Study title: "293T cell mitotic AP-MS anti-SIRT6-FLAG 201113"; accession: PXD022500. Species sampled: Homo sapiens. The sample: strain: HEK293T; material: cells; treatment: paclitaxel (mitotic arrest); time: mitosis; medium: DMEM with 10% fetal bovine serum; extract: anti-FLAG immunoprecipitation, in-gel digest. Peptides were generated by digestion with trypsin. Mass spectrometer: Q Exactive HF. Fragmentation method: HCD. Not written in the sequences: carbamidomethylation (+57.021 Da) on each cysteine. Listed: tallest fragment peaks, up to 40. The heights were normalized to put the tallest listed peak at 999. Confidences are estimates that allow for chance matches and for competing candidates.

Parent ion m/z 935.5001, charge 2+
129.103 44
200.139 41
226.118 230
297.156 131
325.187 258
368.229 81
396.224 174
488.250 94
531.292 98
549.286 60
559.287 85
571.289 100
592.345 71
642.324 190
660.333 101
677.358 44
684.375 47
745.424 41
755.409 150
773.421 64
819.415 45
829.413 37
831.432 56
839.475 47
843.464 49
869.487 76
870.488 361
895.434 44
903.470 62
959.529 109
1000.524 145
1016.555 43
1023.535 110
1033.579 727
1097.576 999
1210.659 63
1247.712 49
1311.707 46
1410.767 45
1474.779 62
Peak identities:
  903.470 y(7)+
  1000.524 y(8)+
  1097.576 y(9)+
  549.286 y(9)++
  1210.659 y(10)+
  1311.707 y(11)+
  1474.779 y(12)+
  297.156 b(3)+
  396.224 b(4)+
  559.287 b(5)+
  660.333 b(6)+
  773.421 b(7)+
  870.488 b(8)+
  129.103 y(1)-H2O+
  200.139 y(2)-H2O+
  1033.579 y(9)-CH4SO+
  1247.712 y(11)-CH4SO+
  1410.767 y(12)-CH4SO+
  642.324 b(6)-H2O+
  755.409 b(7)-H2O+
  531.292 a(5)+
  745.424 a(7)+
  226.118 int(PQ)
  325.187 int(PQV)
Sequence: APQVYTIPPPK(prop)EQM(ox)AK, 0.35 / none of these, 0.65